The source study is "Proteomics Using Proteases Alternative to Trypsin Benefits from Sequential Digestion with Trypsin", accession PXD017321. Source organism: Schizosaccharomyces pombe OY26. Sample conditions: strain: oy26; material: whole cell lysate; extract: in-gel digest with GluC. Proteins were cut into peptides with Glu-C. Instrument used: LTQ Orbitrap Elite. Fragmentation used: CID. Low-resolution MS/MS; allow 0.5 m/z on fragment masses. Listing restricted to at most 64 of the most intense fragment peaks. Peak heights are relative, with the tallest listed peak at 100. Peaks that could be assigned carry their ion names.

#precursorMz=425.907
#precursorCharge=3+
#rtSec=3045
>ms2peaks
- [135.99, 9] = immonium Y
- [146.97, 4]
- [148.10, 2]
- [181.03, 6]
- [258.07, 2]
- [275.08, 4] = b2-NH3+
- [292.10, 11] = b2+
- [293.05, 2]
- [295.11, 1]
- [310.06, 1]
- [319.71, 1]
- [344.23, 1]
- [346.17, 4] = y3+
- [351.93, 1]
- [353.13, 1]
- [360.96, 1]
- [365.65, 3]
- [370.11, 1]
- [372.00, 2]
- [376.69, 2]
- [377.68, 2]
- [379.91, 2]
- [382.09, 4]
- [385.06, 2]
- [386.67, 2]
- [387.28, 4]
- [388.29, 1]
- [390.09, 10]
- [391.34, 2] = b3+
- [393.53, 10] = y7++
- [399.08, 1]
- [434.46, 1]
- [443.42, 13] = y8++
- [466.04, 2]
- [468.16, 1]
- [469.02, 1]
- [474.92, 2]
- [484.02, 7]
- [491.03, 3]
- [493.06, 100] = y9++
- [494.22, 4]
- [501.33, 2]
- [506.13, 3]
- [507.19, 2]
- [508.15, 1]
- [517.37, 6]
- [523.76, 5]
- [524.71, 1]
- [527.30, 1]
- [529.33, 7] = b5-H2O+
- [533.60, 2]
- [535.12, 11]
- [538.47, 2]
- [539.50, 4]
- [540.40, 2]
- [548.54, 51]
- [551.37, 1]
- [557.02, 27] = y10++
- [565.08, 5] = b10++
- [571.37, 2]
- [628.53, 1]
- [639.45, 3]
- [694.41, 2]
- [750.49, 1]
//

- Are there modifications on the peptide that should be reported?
  None to report.

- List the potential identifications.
  YQVVGRKVPTE (confidence 0.99)

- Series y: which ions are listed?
  y3, y7, y8, y9 and y10.

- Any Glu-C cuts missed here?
  There are none.

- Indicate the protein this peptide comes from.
  Large ribosomal subunit protein eL20A (rpl2001, P0CT68), residues 6 to 16.